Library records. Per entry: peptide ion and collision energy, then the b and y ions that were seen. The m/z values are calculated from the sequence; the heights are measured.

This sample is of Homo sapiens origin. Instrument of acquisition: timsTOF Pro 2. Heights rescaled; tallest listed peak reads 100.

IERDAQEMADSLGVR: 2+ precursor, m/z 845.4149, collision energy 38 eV
243.134 24 b2
331.209 39 y3
399.235 29 b3
531.325 10 y5
585.299 27 b5
713.358 100 b6
842.400 9 b7
848.429 53 y8
1105.531 10 y10
1159.505 41 b10
1176.568 9 y11
1359.621 22 b12
1416.642 9 b13
1515.711 9 b14
1576.738 9 y14

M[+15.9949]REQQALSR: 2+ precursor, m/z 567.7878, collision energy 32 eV
262.151 76 y2
446.272 100 y4
561.245 100 b4
574.331 29 y5
702.389 34 y6
760.341 53 b6
831.432 31 y7

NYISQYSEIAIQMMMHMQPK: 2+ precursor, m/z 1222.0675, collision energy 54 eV
244.166 44 y2
278.114 63 b2
372.224 85 y3
391.198 90 b3
478.230 73 b4
606.288 35 b5
640.324 73 y5
769.352 18 b6
771.364 44 y6
856.384 18 b7
902.405 44 y7
985.426 39 b8
1033.445 74 y8
1098.510 77 b9
1161.504 56 y9
1274.588 100 y10
1345.625 18 y11
1458.709 56 y12
1674.783 21 y14

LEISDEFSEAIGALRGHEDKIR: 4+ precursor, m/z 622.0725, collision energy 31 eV
416.298 71 y3
531.325 25 y4
558.277 64 b5
597.839 71 y10++
626.349 46 y11++
660.367 53 y5
682.891 26 y12++
718.410 32 y13++
782.931 67 y14++
826.447 100 y15++
834.388 13 b7
899.982 13 y16++
964.503 27 y17++
1022.016 14 y18++
1065.532 31 y19++
1121.500 26 b10

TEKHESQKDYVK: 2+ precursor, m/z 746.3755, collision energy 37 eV
359.193 43 b3
409.245 100 y3
496.251 25 b4
524.271 72 y4
625.294 93 b5
652.366 67 y5
712.326 47 b6
780.425 87 y6
840.385 62 b7
867.457 58 y7
968.480 18 b8
996.500 57 y8
1083.506 62 b9
1133.559 63 y9
1246.570 88 b10
1261.654 50 y10
1345.638 67 b11